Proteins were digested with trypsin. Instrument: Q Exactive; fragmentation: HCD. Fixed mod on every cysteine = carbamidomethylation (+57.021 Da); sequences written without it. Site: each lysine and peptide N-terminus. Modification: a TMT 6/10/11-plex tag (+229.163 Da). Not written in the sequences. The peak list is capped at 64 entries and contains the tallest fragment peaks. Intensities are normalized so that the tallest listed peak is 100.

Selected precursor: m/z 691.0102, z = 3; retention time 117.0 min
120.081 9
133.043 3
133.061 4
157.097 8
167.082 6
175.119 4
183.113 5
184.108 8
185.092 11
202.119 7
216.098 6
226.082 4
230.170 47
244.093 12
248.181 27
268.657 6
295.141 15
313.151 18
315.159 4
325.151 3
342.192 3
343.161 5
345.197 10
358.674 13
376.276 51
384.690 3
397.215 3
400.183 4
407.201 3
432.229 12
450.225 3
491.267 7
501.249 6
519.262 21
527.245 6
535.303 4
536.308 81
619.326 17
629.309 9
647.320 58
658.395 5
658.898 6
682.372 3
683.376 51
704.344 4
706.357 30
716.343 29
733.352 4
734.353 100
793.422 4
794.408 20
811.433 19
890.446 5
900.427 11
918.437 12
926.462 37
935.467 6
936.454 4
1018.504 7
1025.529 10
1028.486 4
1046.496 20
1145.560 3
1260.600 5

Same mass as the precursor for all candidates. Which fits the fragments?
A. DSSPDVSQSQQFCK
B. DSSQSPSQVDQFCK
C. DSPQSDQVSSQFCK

Option: B; peptide: DSSQSPSQVDQFCK. b and y ions matched to peaks: 10 for A, 17 for B and 9 for C.

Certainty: 0.99
Assignments:
mz,ion
120.081,imm F
133.043,imm C(cam)
157.097,int SP-28
167.082,int SP-18
185.092,int SP
216.098,int SQ
230.170,tag ion
244.093,int DQ
268.657,y2^2+
295.141,int QSP-18
313.151,int QSP
342.192,y3^2+
343.161,int QVD
345.197,b1
376.276,y1
400.183,int SQSP
432.229,b2
491.267,a3
501.249,b3-18
519.262,b3
527.245,int PSQVD
536.308,y2
619.326,a4
629.309,b4-18
647.320,b4
683.376,y3
704.344,y10-17^2+
706.357,a5
716.343,b5-18
734.353,b5
793.422,y4-18
794.408,y4-17
811.433,y4
890.446,a7
900.427,b7-18
918.437,b7
926.462,y5
1018.504,a8
1025.529,y6
1028.486,b8-18
1046.496,b8
1145.560,b9
1260.600,b10